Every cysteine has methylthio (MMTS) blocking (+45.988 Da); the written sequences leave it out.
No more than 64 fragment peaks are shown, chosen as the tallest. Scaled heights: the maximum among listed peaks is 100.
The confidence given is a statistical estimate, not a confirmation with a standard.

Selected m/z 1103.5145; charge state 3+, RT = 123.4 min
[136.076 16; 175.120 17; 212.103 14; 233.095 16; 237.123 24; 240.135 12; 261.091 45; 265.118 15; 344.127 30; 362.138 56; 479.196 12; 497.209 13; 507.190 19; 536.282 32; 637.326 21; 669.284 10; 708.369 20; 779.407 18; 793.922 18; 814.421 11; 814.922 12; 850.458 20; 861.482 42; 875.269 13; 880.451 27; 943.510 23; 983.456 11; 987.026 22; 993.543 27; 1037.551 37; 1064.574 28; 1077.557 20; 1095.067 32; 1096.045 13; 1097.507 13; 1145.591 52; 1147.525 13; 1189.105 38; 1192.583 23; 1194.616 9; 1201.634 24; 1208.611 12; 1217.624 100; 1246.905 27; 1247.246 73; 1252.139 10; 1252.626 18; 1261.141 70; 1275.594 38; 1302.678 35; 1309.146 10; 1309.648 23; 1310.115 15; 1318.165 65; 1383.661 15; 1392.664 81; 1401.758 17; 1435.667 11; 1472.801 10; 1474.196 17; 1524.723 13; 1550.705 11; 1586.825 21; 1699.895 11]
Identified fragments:
175.12,y1 +R
536.28,y4 +PYT
637.33,y5 +T
708.37,y6 +A
779.41,y7 +A
880.45,y8 +T
993.54,y9 +L
1064.57,y10 +A
1201.63,y11 +H
1302.68,y12 +T
1401.76,y13 +V
1472.80,y14 +A
1586.83,y15 +N
793.92,y15++
1699.90,y16 +I
850.46,y16++
943.51,y18++ +SV
987.03,y19++ +S
1037.55,y20++ +T
1095.07,y21++ +D
1145.59,y22++ +T
1189.11,y23++ +S
1217.62,y24++ +G
1261.14,y25++ +S
1318.17,y26++ +N
1392.66,y27++ +C
1474.20,y28++ +Y
1524.72,y29++ +T
261.09,b2 +ME
362.14,b3 +T
875.27,b7
1208.61,y24-H2O++
1252.14,y25-H2O++
1252.63,y25-NH3++
1309.15,y26-H2O++
1309.65,y26-NH3++
1383.66,y27-H2O++
344.13,b3-H2O
507.19,b4-H2O
233.10,a2
1097.51,precursor-H2O+++
237.12,internal-TY-CO
265.12,internal-TY
136.08,Imm-Y
Interpretation: METYCNSGSTDTSSVINAVTHALTAATPYTR
Est. probability: 0.90
Other contenders: none
PTMs: only the fixed ones | Elemental formula: C137H218N38O51S3 | Precursor error: +12.7 ppm | Cleavages seen: 26 of 30 | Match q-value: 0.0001 | Source protein: D-beta-hydroxybutyrate dehydrogenase, mitochondrial (Bdh1, P29147) | Neutral mass: 3307.522 Da | Order not fixed by the main ion series: M1-E2, S14-V15, P28-T30

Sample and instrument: Sample origin: Rattus norvegicus. Protein digestion was performed with trypsin. Measured on Orbitrap Exploris 480 (HCD).